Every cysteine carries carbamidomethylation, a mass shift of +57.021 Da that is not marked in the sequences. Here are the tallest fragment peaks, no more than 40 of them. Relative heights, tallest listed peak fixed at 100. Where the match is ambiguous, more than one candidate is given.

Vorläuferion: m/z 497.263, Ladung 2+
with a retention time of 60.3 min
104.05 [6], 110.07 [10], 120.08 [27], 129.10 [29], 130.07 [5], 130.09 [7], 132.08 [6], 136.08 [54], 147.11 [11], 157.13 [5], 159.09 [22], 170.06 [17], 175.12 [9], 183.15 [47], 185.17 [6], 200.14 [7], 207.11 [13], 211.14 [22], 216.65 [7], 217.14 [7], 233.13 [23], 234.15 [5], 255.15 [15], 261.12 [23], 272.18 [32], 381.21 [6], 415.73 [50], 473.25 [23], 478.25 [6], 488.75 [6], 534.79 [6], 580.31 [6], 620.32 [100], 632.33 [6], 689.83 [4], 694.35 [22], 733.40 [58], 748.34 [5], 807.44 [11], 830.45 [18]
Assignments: 175.12: y1 | 272.18: y2 | 473.25: y4 | 620.32: y5 | 733.40: y6 | 830.45: y7 | 415.73: y7++ | 261.12: b2 | 255.15: y2-NH3 | 233.13: a2 | 488.75: precursor-NH3++ | 183.15: int PI-CO | 211.14: int PI | 120.08: imm F | 136.08: imm Y
Proposed sequence: YPIFSNPR (very strong)
Modified residues: none; Cleavages seen: 6 of 7; Order taken from the database: S5-N6

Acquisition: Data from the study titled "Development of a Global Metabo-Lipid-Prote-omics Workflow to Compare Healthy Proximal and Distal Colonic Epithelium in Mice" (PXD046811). Sample: Mus musculus. Proteolytic enzyme: trypsin. Setup: Q Exactive HF-X, HCD.